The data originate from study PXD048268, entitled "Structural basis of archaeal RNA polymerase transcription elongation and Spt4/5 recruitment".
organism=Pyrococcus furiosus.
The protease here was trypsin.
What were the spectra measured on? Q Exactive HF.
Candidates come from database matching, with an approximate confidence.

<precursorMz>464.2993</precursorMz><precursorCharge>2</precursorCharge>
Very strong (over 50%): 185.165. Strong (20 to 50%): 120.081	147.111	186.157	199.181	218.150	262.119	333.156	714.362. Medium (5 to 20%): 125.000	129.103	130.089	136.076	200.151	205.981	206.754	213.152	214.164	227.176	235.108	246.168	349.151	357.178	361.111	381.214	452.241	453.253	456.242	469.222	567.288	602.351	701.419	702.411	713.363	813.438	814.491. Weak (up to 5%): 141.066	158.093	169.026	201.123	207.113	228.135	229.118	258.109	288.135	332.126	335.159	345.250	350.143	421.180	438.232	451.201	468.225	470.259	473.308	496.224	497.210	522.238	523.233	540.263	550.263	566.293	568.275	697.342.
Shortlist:
  ILVEQVVK (prob. 90%)
Modifications: none
Formula: C43H78N10O12
Theoretical neutral mass: 926.5801 Da
Error: +4.3 ppm
Cleavages seen: 5 of 7
From protein: Inosine-5'-monophosphate dehydrogenase related protein II (PF1953, Q8TZN4)
Protein positions: 5-12
Organism: Pyrococcus furiosus
Order not shown by the fragments: none
Interpreted peaks: [(199.18, "a2"), (147.11, "y1"), (129.10, "y1-H2O"), (701.42, "y6"), (227.18, "b2"), (602.35, "y5"), (473.31, "y4"), (345.25, "y3")]